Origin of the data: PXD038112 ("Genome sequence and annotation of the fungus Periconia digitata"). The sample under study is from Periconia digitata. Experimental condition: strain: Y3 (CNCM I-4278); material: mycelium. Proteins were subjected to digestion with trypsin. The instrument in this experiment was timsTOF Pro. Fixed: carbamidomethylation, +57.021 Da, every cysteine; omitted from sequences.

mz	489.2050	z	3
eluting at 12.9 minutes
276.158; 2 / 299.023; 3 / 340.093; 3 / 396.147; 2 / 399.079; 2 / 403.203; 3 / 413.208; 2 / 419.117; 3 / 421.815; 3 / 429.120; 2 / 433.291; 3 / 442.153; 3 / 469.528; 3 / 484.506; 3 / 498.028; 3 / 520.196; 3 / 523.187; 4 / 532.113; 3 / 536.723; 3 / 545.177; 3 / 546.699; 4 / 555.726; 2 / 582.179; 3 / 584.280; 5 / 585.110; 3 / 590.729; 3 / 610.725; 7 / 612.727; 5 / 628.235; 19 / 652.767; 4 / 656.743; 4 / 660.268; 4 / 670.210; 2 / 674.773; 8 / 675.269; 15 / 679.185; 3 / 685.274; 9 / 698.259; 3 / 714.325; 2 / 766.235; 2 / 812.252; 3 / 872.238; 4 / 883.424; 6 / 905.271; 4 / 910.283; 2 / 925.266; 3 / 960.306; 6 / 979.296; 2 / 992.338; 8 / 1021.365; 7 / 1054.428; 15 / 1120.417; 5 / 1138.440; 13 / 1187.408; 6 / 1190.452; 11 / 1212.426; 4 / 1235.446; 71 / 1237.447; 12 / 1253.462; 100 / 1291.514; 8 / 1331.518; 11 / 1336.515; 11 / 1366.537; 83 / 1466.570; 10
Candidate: VIDVVSSANDHEK with an iron(III) ion in place of three protons (+52.911 Da); the site is not settled - 85%
Species: Periconia digitata
Precursor neutral mass: 1464.593 Da
Interpreted peaks: 276.16 -> y2, 413.21 -> y3, 766.24 -> y6, 520.20 -> y9 2+, 1138.44 -> y10, 1253.46 -> y11, 1366.54 -> y12, 1190.45 -> b11, 660.27 -> b12 2+, 1021.37 -> y9-H2O, 1120.42 -> y10-H2O, 1235.45 -> y11-H2O, 674.77 -> y12-H2O 2+, 675.27 -> y12-NH3 2+